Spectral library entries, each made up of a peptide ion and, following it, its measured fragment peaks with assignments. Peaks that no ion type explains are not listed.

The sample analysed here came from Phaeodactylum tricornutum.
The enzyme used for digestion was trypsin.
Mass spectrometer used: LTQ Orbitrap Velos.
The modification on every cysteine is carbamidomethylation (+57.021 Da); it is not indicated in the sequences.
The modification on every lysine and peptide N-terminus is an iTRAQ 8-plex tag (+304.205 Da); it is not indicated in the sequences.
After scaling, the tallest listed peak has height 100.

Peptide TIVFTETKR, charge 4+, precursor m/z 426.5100
305.210 13.7 = cleaved tag
345.725 6.7 = y3-18^2
406.258 26.1 = b1
419.258 8.2 = y4^2
469.780 40.1 = y5^2
501.331 7.3 = b2-18
519.341 32.4 = b2
534.309 12.7 = y6-18^2
543.315 100.0 = y6^2
583.840 6.3 = y7-18^2
592.850 45.8 = y7^2
618.410 8.5 = b3
649.393 8.5 = y8^2
Match confidence: highly likely

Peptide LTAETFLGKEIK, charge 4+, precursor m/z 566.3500
102.055 6.2 = imm(E)
305.208 9.1 = cleaved tag
418.291 17.3 = b1
432.618 5.3 = y6^3
451.314 39.6 = y1
490.323 7.6 = internal GK
501.329 8.4 = b2-18
519.340 12.7 = b2
563.370 11.3 = y4^2
564.399 15.2 = y2
590.377 16.1 = b3
591.882 100.0 = y5^2
603.408 5.4 = internal LGK
619.367 10.7 = internal GKE
648.424 52.3 = y6^2
693.440 14.2 = y3
719.419 24.6 = b4
721.958 23.0 = y7^2
732.450 5.9 = internal LGKE
772.481 17.3 = y8^2
802.456 21.7 = b5-18
820.467 26.4 = b5
837.003 6.0 = y9^2
849.997 6.1 = b10^2
949.529 7.8 = b6-18
967.534 24.4 = b6
Match confidence: almost certain